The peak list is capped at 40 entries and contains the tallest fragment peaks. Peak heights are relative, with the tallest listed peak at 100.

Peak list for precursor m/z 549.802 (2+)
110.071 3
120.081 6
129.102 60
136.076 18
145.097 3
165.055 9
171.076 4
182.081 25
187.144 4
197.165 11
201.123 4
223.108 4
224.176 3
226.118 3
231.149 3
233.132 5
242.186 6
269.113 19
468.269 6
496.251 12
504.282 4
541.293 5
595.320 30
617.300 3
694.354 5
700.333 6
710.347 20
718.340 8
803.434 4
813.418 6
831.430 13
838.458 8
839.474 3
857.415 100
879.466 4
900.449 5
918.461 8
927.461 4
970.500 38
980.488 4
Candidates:
  KIFDVGTRY (very strong)
PTMs: none
Formula: C51H79N13O14
Backbone bonds with an ion: 6 of 8
Source protein: 6-phosphofructo-2-kinase/fructose-2,6-bisphosphatase 1 (PFKFB1, P16118)
Species: Homo sapiens
Stretches of unproven order: G6-R8
Marked peaks: y(1) 182.08 | y(4) 496.25 | y(5) 595.32 | y(6) 710.35 | y(7) 857.42 | y(8) 970.50 | b(2) 242.19 | b(4) 504.28 | b(2)-H2O 224.18 | precursor-NH3²⁺ 541.29 | immonium F 120.08 | immonium Y 136.08
Looks chimeric with: KVMEETLSY, charge 2, m/z 550.27; its peaks: y(2) 269.11 | b(5) 617.30 | b(6) 718.34 | b(7) 831.43 | b(8) 918.46

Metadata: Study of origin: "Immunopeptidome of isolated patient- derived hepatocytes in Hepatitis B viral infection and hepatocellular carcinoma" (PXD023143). The sample is from Homo sapiens. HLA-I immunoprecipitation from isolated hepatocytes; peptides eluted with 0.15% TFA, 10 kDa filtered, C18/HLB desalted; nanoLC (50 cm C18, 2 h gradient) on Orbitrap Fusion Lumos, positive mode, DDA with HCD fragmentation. Sample details: extract: HLA-I bound peptides (immunoprecipitation). Undigested sample; no protease applied. Instrument = Orbitrap Fusion Lumos; fragmentation = HCD.